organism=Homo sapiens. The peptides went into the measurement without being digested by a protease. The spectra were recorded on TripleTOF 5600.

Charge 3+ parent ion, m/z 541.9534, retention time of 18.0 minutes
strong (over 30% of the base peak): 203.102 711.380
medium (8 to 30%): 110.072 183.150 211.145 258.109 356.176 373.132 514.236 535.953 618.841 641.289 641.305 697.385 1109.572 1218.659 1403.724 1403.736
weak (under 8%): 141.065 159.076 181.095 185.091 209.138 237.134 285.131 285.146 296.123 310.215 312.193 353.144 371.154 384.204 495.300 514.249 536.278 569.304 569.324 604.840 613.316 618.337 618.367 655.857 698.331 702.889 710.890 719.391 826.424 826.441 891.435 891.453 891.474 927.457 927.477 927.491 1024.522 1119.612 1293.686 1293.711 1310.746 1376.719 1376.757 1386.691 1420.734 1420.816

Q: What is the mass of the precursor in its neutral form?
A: The calculation (m/z − 1.00728) × 3 returns 1622.838 Da.

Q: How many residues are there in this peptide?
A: Length: 16 residues.

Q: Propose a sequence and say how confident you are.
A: GEAFHVGKTPIVGQPS
Conf.: 99%

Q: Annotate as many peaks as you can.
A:
Imm-H	110.072
a2	159.076
int PI-CO	183.150
y2-H2O	185.091
y2	203.102
int HV-CO	209.138
int PI	211.145
int HV	237.134
b3	258.109
int PIV	310.215
int TPI	312.193
y4-NH3	371.154
int FHV	384.204
precursor-H2O³⁺	535.953
precursor-NH3³⁺	536.278
b11²⁺	569.304
b12²⁺	618.841
b6	641.305
y7	697.385
b7	698.331
y14-NH3²⁺	710.890
b14²⁺	711.380
y14²⁺	719.391
b8	826.424
b9	927.477
b10	1024.522
b11-H2O	1119.612
b12-H2O	1218.659
b13	1293.686
b14-H2O	1403.736
y14-NH3	1420.734

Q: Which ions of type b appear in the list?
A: b3, b6, b7, b8, b9, b10, b11, b12, b13 and b14.